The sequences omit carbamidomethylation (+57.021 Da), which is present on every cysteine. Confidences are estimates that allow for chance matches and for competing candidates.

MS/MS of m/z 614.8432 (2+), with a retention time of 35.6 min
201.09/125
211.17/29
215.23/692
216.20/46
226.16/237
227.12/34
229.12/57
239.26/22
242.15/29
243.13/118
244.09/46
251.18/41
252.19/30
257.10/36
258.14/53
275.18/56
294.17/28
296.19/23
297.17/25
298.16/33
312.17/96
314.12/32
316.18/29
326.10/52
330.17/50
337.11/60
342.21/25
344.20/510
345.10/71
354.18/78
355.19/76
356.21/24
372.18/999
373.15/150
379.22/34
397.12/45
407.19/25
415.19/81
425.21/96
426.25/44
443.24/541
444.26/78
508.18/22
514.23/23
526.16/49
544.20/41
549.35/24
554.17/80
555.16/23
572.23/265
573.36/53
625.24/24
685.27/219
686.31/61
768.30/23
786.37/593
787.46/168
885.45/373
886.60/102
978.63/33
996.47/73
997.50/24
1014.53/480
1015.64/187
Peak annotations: 275.18: y2, 372.18: y3, 572.23: y5, 685.27: y6, 786.37: y7, 885.45: y8, 1014.53: y9, 215.23: b2, 344.20: b3, 544.20: b5, 257.10: y2-H2O, 258.14: y2-NH3, 354.18: y3-H2O, 554.17: y5-H2O, 996.47: y9-H2O, 326.10: b3-H2O, 526.16: b5-H2O, 316.18: a3, 415.19: a4, 425.21: b4-H2O or y4-H2O, 443.24: y4 or b4, 373.15: y3 13C, 573.36: y5 13C, 686.31: y6 13C, 787.46: y7 13C, 886.60: y8 13C, 1015.64: y9 13C
Candidate sequences:
1) TLEVTLEAPQK	very high, 99%
PTMs: none
Theoretical neutral mass: 1227.6711 Da
Error: +0.6 ppm
Bonds covered: 7 of 10
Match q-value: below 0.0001
Observed mass: 1227.672 Da
Order not shown by the fragments: T1-L2, E7-A8, Q10-K11

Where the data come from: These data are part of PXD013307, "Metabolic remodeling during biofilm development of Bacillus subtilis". The origin of the sample is Bacillus subtilis subsp. subtilis NCIB 3610 = ATCC 6051 = DSM 10. Conditions of this sample: strain: NCIB 3610; material: pellicle biofilm cells; time: 28 h. Enzyme used for proteolysis: trypsin. The technique used to fragment the peptides was HCD. Fragment tolerance: 0.5 m/z.